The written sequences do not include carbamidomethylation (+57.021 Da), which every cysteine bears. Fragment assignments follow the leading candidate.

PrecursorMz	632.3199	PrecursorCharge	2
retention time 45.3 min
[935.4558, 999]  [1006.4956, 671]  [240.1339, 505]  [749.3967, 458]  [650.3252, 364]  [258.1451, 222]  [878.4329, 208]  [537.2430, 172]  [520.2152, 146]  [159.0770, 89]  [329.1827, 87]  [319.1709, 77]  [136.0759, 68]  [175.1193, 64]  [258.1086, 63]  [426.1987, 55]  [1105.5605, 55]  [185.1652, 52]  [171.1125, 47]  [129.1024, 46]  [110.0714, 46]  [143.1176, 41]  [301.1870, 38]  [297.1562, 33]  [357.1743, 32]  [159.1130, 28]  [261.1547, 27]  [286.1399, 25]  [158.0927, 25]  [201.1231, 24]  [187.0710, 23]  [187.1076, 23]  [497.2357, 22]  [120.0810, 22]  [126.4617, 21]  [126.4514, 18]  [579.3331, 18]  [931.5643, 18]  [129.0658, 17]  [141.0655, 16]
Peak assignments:
935.4558 y(8)+
1006.4956 y(9)+
240.1339 b(3)-H2O+
749.3967 y(6)+
650.3252 y(5)+
258.1451 b(3)+
878.4329 y(7)+
537.2430 y(4)+
520.2152 y(4)-NH3+
159.0770 b(2)+
329.1827 b(4)+
319.1709 y(3)+
175.1193 y(1)+
258.1086 internal-AGE
1105.5605 y(10)+
171.1125 internal-VA
143.1176 internal-VA-CO
301.1870 a(4)+
357.1743 internal-VAGE
159.1130 internal-SV-CO
286.1399 internal-GEV
158.0927 y(1)-NH3+
187.0710 internal-GE
187.1076 internal-SV
497.2357 b(6)-H2O+
129.0658 internal-AG
141.0655 b(2)-H2O+
Candidate peptides:
* ASVAGEVLW[+31.9898]SGR [highly likely]
Modifications: dioxidation on W9
Theoretical neutral mass: 1262.6255 Da
Mass error: -0.2 ppm
Share of listed intensity explained: 91%
Bonds covered: 9 of 11
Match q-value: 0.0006
Protein: Beta-hexosaminidase (SMACR_04610, A0A8S9A4X4)
Location: 522-533
Order taken from the database: A1-S2, S10-G11

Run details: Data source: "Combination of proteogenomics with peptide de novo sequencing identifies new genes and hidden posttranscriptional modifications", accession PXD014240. Material from Sordaria macrospora was analysed. Proteins were subjected to digestion with trypsin.